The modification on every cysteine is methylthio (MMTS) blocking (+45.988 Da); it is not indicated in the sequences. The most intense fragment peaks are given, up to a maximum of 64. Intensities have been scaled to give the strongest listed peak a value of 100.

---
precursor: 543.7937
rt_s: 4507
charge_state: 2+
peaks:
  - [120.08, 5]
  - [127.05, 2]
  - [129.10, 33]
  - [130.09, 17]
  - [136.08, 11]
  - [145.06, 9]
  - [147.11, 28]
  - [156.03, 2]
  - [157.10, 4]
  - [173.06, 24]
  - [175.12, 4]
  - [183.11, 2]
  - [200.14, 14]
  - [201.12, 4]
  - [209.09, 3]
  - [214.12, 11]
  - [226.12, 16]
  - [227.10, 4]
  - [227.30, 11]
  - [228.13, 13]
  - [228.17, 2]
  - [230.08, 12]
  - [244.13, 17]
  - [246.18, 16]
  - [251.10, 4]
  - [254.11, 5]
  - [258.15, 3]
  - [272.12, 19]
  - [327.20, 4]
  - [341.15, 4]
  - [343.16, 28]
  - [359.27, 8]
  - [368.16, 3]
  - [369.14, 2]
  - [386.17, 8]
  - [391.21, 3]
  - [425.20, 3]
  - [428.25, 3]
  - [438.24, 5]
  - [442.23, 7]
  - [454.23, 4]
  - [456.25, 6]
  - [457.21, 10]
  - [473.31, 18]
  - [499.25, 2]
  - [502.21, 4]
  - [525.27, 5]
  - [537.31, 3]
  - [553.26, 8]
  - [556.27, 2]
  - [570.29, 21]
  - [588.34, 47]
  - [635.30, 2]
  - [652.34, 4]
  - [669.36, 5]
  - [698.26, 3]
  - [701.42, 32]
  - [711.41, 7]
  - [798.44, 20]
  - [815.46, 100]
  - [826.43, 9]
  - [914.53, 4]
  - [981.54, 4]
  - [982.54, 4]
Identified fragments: y1-H2O 129.10 | y1-NH3 130.09 | a2 145.06 | y1 147.11 | int GV 157.10 | b2 173.06 | int NI-CO 200.14 | int VN 214.12 | int NI 228.13 | y2-H2O 228.17 | int DN 230.08 | a3 244.13 | y2 246.18 | b3-H2O 254.11 | b3 272.12 | int VNI 327.20 | int NID 343.16 | y3 359.27 | b4-H2O 368.16 | b4-NH3 369.14 | b4 386.17 | int VNID 442.23 | int IDNL 456.25 | int NIDN 457.21 | y4 473.31 | b5 499.25 | y5 588.34 | y6 701.42 | y7-NH3 798.44 | y7 815.46 | y8 914.53
Possible identities: {"DGVNIDNLVK": "high"}
Calculated monoisotopic mass: 1085.5717 Da
Cleavages seen: 8 of 9
Observed mass: 1085.573 Da

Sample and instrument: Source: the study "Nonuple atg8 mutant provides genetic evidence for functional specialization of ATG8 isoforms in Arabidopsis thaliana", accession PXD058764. The sample analysed here came from Arabidopsis thaliana. Sample conditions: strain: Col-0; material: seedlings, 7-day-old; extract: streptavidin pull-down of biotinylated proteins, on-bead trypsin digest. Proteins were cut into peptides with trypsin. Fragmentation by HCD; spectra measured on Orbitrap Exploris 480.